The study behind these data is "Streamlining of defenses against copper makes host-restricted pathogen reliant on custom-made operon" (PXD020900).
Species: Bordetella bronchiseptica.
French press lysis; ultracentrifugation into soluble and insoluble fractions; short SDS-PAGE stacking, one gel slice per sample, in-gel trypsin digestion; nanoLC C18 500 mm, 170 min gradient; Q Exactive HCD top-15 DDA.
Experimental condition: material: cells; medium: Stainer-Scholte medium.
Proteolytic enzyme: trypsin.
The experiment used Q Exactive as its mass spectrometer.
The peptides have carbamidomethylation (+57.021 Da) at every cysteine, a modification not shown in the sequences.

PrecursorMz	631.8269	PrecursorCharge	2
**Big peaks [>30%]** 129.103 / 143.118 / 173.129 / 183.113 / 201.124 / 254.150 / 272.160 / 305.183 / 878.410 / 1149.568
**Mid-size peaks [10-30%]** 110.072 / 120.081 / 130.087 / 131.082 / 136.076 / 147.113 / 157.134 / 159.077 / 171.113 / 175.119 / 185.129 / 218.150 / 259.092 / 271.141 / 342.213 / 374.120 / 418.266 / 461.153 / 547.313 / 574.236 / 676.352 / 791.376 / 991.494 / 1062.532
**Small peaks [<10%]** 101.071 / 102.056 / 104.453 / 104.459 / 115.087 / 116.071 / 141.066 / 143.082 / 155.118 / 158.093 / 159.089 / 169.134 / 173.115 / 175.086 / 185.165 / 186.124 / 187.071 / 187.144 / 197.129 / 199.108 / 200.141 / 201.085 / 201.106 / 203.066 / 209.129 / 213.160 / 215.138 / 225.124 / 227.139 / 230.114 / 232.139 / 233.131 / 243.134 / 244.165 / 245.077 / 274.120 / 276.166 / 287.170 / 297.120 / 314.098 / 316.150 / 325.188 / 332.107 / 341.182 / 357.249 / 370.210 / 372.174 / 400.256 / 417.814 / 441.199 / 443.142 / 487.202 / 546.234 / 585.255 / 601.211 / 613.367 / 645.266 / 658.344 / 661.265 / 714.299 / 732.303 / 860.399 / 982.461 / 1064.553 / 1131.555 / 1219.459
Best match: ISALSDEELSAK (0.99)
Mods: none
Monoisotopic mass: 1261.6402 Da
Matched intensity: 68%
Bond coverage: 11 of 11
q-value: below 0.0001
Protein match: Protein translocase subunit SecA (secA, Q7WFT1)
Taxon: Bordetella bronchiseptica
Order not fixed by the main ion series: none
Assignments: 102.06 E immonium, 129.10 y1-H2O, 130.09 y1-NH3, 131.08 internal SA-CO, 141.07 internal SA-H2O, 147.11 y1, 157.13 internal AL-CO, 159.08 internal SA, 173.13 a2, 183.11 b2-H2O, 185.13 internal AL, 200.14 y2-H2O, 201.12 b2, 203.07 internal SD, 215.14 internal EL-CO, 218.15 y2, 225.12 internal EL-H2O, 243.13 internal EL, 244.17 a3, 245.08 internal DE, 254.15 b3-H2O, 259.09 internal EE, 272.16 b3, 287.17 y3-H2O, 305.18 y3, 314.10 internal SDE-H2O, 316.15 internal LSD, 332.11 internal SDE, 372.17 internal EEL, 374.12 internal DEE, 400.26 y4-H2O, 418.27 y4, 461.15 internal SDEE, 487.20 internal DEEL, 547.31 y5, 658.34 y6-H2O, 676.35 y6, 791.38 y7, 860.40 y8-H2O, 878.41 y8, 991.49 y9, 1062.53 y10, 1131.56 y11-H2O, 1149.57 y11